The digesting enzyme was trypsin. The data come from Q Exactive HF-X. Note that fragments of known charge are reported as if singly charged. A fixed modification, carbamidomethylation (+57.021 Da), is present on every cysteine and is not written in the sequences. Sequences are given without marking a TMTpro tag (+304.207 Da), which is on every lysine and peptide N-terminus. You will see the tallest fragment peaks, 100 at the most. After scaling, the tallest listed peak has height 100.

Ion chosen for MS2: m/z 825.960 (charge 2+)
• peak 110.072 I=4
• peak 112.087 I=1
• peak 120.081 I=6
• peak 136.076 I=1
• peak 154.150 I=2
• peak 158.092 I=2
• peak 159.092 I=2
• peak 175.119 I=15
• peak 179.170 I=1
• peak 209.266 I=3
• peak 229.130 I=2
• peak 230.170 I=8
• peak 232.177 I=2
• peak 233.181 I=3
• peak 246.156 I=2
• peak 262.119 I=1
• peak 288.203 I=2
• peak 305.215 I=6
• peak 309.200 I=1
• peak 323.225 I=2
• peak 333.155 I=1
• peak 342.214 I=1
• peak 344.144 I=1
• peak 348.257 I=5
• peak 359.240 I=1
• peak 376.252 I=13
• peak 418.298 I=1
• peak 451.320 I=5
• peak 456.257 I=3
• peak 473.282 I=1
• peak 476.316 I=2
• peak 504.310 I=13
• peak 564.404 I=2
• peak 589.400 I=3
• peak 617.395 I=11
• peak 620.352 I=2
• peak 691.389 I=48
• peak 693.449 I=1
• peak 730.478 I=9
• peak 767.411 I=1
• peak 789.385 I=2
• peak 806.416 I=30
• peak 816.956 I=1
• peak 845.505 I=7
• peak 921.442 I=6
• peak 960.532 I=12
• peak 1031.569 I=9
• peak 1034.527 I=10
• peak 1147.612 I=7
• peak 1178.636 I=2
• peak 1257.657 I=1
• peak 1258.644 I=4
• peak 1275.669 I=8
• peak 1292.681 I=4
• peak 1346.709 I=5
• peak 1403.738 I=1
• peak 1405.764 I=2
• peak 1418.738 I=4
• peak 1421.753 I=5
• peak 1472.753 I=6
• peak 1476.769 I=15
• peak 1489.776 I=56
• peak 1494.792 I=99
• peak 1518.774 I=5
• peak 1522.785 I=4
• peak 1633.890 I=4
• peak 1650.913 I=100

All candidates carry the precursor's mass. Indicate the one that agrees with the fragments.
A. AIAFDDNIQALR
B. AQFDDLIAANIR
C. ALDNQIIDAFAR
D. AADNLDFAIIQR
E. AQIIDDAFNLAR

E fits best. Matched b and y ions by option: 6 for A, 8 for B, 5 for C, 3 for D and 21 for E.

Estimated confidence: confident, 99%
Annotation: {"112.087": "Imm-R-NH3", "120.081": "Imm-F", "158.092": "y1-NH3+", "175.119": "y1+", "229.130": "y2-NH3+", "246.156": "y2+", "262.119": "int FN", "305.215": "cleaved tag", "333.155": "int AFN", "342.214": "y3-NH3+", "344.144": "int IDD", "348.257": "a1+", "359.240": "y3+", "376.252": "b1+", "456.257": "y4-NH3+", "473.282": "y4+", "476.316": "a2+", "504.310": "b2+", "589.400": "a3+", "617.395": "b3+", "620.352": "y5+", "691.389": "y6+", "730.478": "b4+", "789.385": "y7-NH3+", "806.416": "y7+", "816.956": "parent-H2O++", "845.505": "b5+", "921.442": "y8+", "960.532": "b6+", "1031.569": "b7+", "1034.527": "y9+", "1147.612": "y10+", "1178.636": "b8+", "1257.657": "y11-H2O+", "1258.644": "y11-NH3+", "1275.669": "y11+", "1292.681": "b9+", "1405.764": "b10+", "1650.913": "parent+"}